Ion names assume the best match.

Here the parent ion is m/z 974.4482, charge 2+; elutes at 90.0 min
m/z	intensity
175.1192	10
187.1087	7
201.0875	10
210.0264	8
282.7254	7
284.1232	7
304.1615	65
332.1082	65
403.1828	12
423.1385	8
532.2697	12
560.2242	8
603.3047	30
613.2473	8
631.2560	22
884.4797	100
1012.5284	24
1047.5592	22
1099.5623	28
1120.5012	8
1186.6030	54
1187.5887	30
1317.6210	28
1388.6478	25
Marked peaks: [(884.4797, "y8"), (332.1082, "b3"), (304.1615, "y2"), (1186.6030, "y11"), (603.3047, "y5"), (1099.5623, "y10"), (1317.6210, "y12"), (1012.5284, "y9"), (631.2560, "b6"), (532.2697, "y4"), (201.0875, "int. EA"), (175.1192, "y1"), (560.2242, "b5"), (613.2473, "b6-H2O")]
Suggested sequence: TDDVEAMSSQPALALDER
ID confidence: firm, 99%
Formula: C79H130N22O33S
Theoretical neutral mass: 1946.8891 Da
Precursor mass error: -3.7 ppm
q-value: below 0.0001
Measured neutral mass: 1946.882 Da

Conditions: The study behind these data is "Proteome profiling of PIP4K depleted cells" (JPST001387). The sample was sourced from Homo sapiens. Sample details: strain: U2OS; material: cells. Proteolysis: trypsin. The measurements were made on Q Exactive.